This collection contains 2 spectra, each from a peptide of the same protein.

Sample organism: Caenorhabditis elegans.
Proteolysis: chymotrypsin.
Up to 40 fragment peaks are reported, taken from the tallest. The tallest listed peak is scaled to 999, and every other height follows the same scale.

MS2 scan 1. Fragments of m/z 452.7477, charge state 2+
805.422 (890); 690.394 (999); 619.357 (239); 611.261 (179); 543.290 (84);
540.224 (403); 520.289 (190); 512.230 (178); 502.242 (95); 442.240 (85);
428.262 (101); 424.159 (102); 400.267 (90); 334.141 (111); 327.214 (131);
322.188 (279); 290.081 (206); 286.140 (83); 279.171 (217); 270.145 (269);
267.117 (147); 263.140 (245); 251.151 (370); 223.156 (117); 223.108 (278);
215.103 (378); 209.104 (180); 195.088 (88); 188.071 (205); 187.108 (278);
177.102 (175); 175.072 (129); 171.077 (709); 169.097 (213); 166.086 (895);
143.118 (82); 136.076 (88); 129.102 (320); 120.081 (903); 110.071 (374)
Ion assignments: y1 +F at 166.086, y2 +P at 263.140, y4 +RT at 520.289, y5 +V at 619.357, y6 +A at 690.394, y7 +D at 805.422, b2 +VD at 215.103, b3 +A at 286.140, a2 at 187.108, internal-AVR at 327.214, internal-AVRT at 428.262, internal-DAVR at 442.240, imm. F at 120.081
Ranked matches:
1) VDAVRTPF (near certain, 99%)

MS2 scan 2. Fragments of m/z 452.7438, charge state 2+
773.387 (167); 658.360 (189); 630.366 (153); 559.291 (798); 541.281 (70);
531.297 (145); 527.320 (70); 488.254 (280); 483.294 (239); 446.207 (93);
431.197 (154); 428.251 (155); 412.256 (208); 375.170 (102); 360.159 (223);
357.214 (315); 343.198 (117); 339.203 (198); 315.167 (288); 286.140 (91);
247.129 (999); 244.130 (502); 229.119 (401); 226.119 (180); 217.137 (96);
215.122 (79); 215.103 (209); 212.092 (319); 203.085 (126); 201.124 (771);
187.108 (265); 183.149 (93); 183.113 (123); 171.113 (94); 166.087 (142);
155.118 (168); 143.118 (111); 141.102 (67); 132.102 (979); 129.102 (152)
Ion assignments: y1 +L at 132.102, y2 +D at 247.129, b2 +KD at 244.130, b3 +L at 357.214, b4 +M at 488.254, b5 +A at 559.291, b6 +V at 658.360, b7 +D at 773.387, y2-H2O at 229.119, b2-H2O at 226.119, b3-H2O at 339.203, b5-H2O at 541.281, a5 at 531.297, a6 at 630.366, internal-AV-CO at 143.118, internal-AV at 171.113, internal-VD-CO at 187.108, internal-MA at 203.085, internal-VD at 215.103, internal-AVD at 286.140, internal-DLM at 360.159, internal-DLMA at 431.197
Ranked matches:
1) KDLMAVDL (near certain, 99%)

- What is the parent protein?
  Probable 3-ketoacyl-CoA thiolase (hadb-1, P34255).

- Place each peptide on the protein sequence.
  VDAVRTPF (29-36), KDLMAVDL (44-51).

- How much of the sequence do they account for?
  16 of 448 residues (4%).